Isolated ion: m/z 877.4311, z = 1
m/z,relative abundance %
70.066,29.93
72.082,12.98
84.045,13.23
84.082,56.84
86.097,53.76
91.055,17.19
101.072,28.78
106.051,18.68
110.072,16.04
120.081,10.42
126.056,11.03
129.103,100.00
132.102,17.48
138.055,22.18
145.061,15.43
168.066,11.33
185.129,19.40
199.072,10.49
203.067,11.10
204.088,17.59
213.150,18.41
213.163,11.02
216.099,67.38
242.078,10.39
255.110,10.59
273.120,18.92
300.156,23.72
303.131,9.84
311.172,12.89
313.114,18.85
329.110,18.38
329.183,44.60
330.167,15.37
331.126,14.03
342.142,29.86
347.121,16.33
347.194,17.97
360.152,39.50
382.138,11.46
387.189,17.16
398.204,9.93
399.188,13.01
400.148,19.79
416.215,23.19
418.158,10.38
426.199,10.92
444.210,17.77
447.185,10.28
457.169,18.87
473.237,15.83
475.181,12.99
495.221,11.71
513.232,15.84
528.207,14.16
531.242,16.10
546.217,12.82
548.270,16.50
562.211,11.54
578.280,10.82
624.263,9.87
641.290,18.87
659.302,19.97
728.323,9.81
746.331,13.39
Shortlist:
1. IADSGSQSL [99%]
Modifications: none; Elemental formula: C35H60N10O16; Theoretical neutral mass: 876.4189 Da; Precursor error: +5.6 ppm; Matched intensity: 41%; Backbone bonds with an ion: 7 of 8; Protein: GREB1-like protein (GREB1L, Q9C091); Location: 688-696; Species: Homo sapiens; Precursor neutral mass: 876.424 Da; Order not fixed by the main ion series: I1-A2
Fragment ions: 132.102 = y1; 347.194 = y3; 578.280 = y6; 185.129 = b2; 300.156 = b3; 387.189 = b4; 444.210 = b5; 531.242 = b6; 659.302 = b7; 746.331 = b8; 329.183 = y3-H2O; 416.215 = y4-H2O; 473.237 = y5-H2O; 426.199 = b5-H2O; 513.232 = b6-H2O; 641.290 = b7-H2O; 728.323 = b8-H2O; 255.110 = internal GSQ-H2O; 273.120 = internal GSQ; 303.131 = internal SQS; 331.126 = internal ADSG; 347.121 = internal DSGS; 360.152 = internal SGSQ; 84.045 = immonium Q-NH3; 86.097 = immonium L/I; 101.072 = immonium Q

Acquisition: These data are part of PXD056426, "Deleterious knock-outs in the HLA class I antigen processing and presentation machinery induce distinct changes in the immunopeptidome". This sample is of Homo sapiens origin. Conditions of this sample: strain: HAP1; material: cultured cells; extract: HLA class I immunopeptides (W6/32 immunoprecipitation). Peptides analyzed as is, no protease digest. MS instrument: Q Exactive HF | fragmentation: HCD.